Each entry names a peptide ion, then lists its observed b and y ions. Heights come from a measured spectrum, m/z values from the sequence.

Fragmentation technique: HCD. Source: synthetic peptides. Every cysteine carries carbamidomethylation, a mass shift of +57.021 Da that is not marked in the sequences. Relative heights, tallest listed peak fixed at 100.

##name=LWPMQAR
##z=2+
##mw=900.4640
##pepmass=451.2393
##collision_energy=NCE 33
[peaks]
175.119  27% = y1,
246.156  7% = y2,
300.171  8% = b2,
301.658  14% = y5^2+,
374.215  7% = y3,
505.255  17% = y4,
602.308  100% = y5
END

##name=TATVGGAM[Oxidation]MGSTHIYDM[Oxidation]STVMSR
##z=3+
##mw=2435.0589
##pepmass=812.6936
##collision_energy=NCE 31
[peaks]
173.092  83% = b2,
175.119  100% = y1,
262.151  10% = y2,
274.140  69% = b3,
297.157  2% = y5^2+,
393.191  13% = y3,
414.191  5% = y7^2+,
487.251  9% = b6,
492.260  5% = y4,
553.236  4% = y9^2+,
558.288  1% = b7,
593.308  7% = y5,
609.766  4% = b13^2+,
609.778  4% = y10^2+,
666.308  5% = b14^2+,
678.308  11% = y11^2+,
680.340  10% = y6,
705.324  1% = b8,
800.858  18% = y14^2+,
805.353  7% = b16^2+,
827.375  17% = y7,
866.379  11% = y15^2+,
939.896  4% = y16^2+,
942.402  18% = y8,
972.910  21% = b19^2+,
975.415  11% = y17^2+,
980.418  1% = b11,
1003.926  6% = y18^2+,
1032.436  67% = y19^2+,
1105.465  25% = y9,
1132.494  14% = y21^2+,
1168.013  1% = y22^2+,
1218.549  11% = y10,
1355.608  3% = y11,
1456.656  6% = y12,
1543.688  1% = y13,
1600.709  2% = y14
END

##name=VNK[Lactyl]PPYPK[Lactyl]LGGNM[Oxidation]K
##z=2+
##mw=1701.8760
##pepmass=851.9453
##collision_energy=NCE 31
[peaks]
147.113  11% = y1,
214.119  20% = b2,
294.148  2% = y2,
414.235  100% = b3,
418.221  1% = y7^2+,
465.213  3% = y4,
466.747  5% = y8^2+,
511.287  5% = b4,
522.234  16% = y5,
548.279  5% = y9^2+,
596.805  7% = y10^2+,
608.340  1% = b5,
635.318  9% = y6,
645.332  98% = y11^2+,
745.390  3% = y12^2+,
771.404  5% = b6,
835.434  5% = y7,
932.487  51% = y8,
1095.550  7% = y9,
1192.603  26% = y10,
1289.656  73% = y11,
1489.772  1% = y12,
1603.815  1% = y13
END

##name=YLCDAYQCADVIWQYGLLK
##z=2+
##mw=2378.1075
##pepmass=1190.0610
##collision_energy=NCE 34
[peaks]
147.113  63% = y1,
260.197  45% = y2,
277.155  49% = b2,
430.302  71% = y4,
437.185  27% = b3,
552.212  32% = b4,
593.366  91% = y5,
721.424  62% = y6,
907.504  100% = y7,
914.371  32% = b7,
1020.588  47% = y8,
1465.751  41% = y12
END

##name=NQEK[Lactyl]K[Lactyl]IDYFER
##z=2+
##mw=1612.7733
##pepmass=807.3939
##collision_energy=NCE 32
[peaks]
175.119  51% = y1,
243.109  76% = b2,
304.162  36% = y2,
372.151  60% = b3,
443.237  6% = b6^2+,
451.230  47% = y3,
521.764  1% = y7^2+,
572.267  38% = b4,
582.283  8% = b8^2+,
614.293  72% = y4,
621.822  1% = y8^2+,
729.320  100% = y5,
750.372  6% = y10^2+,
772.384  12% = b5,
842.404  91% = y6,
885.468  1% = b6,
1000.495  3% = b7,
1042.520  99% = y7,
1242.636  49% = y8,
1371.679  51% = y9
END

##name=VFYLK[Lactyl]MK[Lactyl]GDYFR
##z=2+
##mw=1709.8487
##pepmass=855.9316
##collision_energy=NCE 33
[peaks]
175.119  33% = y1,
247.144  63% = b2,
322.187  6% = y2,
410.207  33% = b3,
485.251  30% = y3,
523.292  4% = b4,
594.790  10% = y8^2+,
600.278  6% = y4,
657.299  49% = y5,
857.415  49% = y6,
988.456  100% = y7,
1188.572  89% = y8,
1301.656  42% = y9,
1464.719  41% = y10
END

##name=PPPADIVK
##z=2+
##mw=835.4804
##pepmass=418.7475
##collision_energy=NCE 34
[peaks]
147.113  66% = y1,
195.113  14% = b2,
246.181  15% = y2,
321.695  21% = y6^2+,
359.265  12% = y3,
363.203  4% = b4,
370.221  55% = y7^2+,
478.230  37% = b5,
545.329  11% = y5,
591.314  13% = b6,
642.382  100% = y6,
739.435  68% = y7
END

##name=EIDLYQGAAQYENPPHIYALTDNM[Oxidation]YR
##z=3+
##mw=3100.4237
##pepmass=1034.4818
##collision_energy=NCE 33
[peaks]
175.119  45% = y1,
243.134  9% = b2,
338.182  5% = y2,
358.161  64% = b3,
471.245  20% = b4,
599.261  28% = y4,
634.308  8% = b5,
706.835  10% = y11^2+,
714.288  6% = y5,
755.361  11% = y12^2+,
803.888  100% = y13^2+,
815.335  14% = y6,
860.909  12% = y14^2+,
890.425  3% = b8,
925.431  3% = y15^2+,
928.419  13% = y7,
961.463  4% = b9,
999.456  19% = y8,
1006.962  8% = y16^2+,
1106.510  14% = y18^2+,
1142.029  7% = y19^2+,
1162.520  45% = y9,
1170.539  20% = y20^2+,
1194.579  15% = b21^2+,
1234.569  13% = y21^2+,
1275.604  25% = y10,
1316.100  7% = y22^2+,
1372.642  62% = y23^2+,
1412.663  12% = y11,
1509.715  23% = y12,
1606.768  24% = y13
END

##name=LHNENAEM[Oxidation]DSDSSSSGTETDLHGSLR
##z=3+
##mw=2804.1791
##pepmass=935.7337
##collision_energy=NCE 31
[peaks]
175.119  39% = y1,
251.150  68% = b2,
285.161  10% = y5^2+,
288.203  4% = y2,
365.193  43% = b3,
375.235  4% = y3,
432.257  100% = y4,
449.741  6% = y8^2+,
478.201  5% = b8^2+,
514.262  5% = y9^2+,
564.786  6% = y10^2+,
569.315  23% = y5,
593.297  13% = y11^2+,
608.279  6% = b5,
679.316  10% = b6,
680.329  28% = y13^2+,
682.399  29% = y6,
797.426  13% = y7,
808.358  46% = b7,
824.874  13% = y16^2+,
955.394  16% = b8,
1004.887  10% = b19^2+,
1027.517  15% = y9,
1070.421  7% = b9,
1099.461  10% = y21^2+,
1156.483  7% = y22^2+,
1157.453  6% = b10,
1185.586  13% = y11,
1272.618  50% = y12,
1278.025  12% = y24^2+,
1359.650  3% = y13,
1446.682  14% = y14,
1735.773  3% = y17
END

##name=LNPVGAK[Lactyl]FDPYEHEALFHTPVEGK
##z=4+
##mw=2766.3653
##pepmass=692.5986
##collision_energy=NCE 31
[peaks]
147.113  33% = y1,
204.134  36% = y2,
228.134  100% = b2,
315.676  1% = y6^2+,
325.187  10% = b3,
333.177  21% = y3,
384.206  27% = y7^2+,
424.255  7% = b4,
432.245  1% = y4,
457.740  7% = y8^2+,
481.277  1% = b5,
514.253  8% = b13^3+,
529.298  58% = y5,
552.314  3% = b6,
557.267  10% = b14^3+,
585.290  20% = y15^3+,
614.322  21% = y11^2+,
630.346  29% = y6,
672.655  6% = y17^3+,
682.852  35% = y12^2+,
702.346  9% = b12^2+,
739.360  18% = y18^3+,
747.373  9% = y13^2+,
767.405  8% = y7,
770.875  2% = b13^2+,
782.046  5% = y20^3+,
812.406  2% = b21^3+,
815.069  2% = y21^3+,
828.904  2% = y14^2+,
847.420  11% = y22^3+,
855.420  3% = b22^3+,
877.431  50% = y15^2+,
914.473  11% = y8,
934.944  20% = y16^2+,
1008.479  27% = y17^2+,
1027.557  2% = y9,
1069.521  5% = b18^2+,
1098.594  5% = y10,
1108.537  17% = y18^2+,
1172.566  30% = y20^2+,
1227.637  7% = y11,
1270.626  3% = y22^2+,
1364.696  4% = y12
END

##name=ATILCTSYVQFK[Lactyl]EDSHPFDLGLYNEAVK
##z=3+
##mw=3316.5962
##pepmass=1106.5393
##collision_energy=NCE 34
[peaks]
147.113  29% = y1,
173.092  32% = b2,
246.181  21% = y2,
286.176  45% = b3,
317.218  19% = y3,
399.260  17% = b4,
446.261  19% = y4,
560.304  22% = y5,
561.295  13% = y10^2+,
723.367  22% = y6,
836.451  14% = y7,
852.915  6% = y15^2+,
893.473  33% = y8,
917.436  8% = y16^2+,
1006.557  31% = y9,
1017.494  11% = y17^2+,
1091.029  11% = y18^2+,
1121.584  16% = y10,
1268.652  12% = y11,
1365.705  100% = y12,
1460.179  7% = y24^2+,
1502.764  9% = y13,
1589.796  10% = y14,
1704.823  12% = y15,
1833.865  10% = y16
END